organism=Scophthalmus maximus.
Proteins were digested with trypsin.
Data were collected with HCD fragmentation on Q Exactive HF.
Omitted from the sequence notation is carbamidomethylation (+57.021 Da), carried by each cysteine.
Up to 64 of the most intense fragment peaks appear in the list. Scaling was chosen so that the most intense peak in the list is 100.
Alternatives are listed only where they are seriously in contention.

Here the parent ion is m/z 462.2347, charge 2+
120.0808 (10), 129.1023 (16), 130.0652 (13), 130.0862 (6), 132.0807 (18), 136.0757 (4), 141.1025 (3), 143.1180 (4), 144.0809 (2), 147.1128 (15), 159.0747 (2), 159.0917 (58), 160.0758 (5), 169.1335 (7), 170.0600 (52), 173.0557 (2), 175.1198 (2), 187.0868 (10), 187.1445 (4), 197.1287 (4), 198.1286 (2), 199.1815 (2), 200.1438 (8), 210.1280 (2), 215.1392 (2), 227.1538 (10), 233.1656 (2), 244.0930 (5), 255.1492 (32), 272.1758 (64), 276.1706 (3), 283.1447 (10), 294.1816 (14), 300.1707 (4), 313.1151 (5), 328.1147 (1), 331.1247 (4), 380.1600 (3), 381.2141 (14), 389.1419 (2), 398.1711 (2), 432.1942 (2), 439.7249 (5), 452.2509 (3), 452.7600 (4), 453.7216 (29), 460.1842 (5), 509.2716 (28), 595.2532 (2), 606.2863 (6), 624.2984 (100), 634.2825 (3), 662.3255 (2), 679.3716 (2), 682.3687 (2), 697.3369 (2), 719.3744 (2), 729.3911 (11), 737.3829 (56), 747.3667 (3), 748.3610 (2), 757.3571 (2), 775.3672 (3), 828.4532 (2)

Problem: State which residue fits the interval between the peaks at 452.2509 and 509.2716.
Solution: Peak-to-peak difference 57.0207; matches glycine (G), residue mass 57.0215.

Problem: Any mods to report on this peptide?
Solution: Modifications to report: none.

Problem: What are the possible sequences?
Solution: WIDGASFK
Certainty: 99%

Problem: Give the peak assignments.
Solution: 120.0808 [immonium F], 129.1023 [y1-H2O], 130.0862 [y1-NH3], 147.1128 [y1], 159.0747 [internal AS], 159.0917 [immonium W], 173.0557 [internal DG], 244.0930 [internal DGA], 272.1758 [a2], 276.1706 [y2-H2O], 294.1816 [y2], 300.1707 [b2], 331.1247 [internal DGAS], 381.2141 [y3], 452.2509 [y4], 453.7216 [p-NH3²⁺], 509.2716 [y5], 606.2863 [y6-H2O], 624.2984 [y6], 719.3744 [y7-H2O], 737.3829 [y7]

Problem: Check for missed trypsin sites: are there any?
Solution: No missed cleavages.

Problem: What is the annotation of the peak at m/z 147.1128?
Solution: The ion at m/z 147.1128 is y1, corresponding to the last residue (K), charge 1+.

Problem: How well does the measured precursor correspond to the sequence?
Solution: theoretical_mz=462.2347; error=0.0 ppm.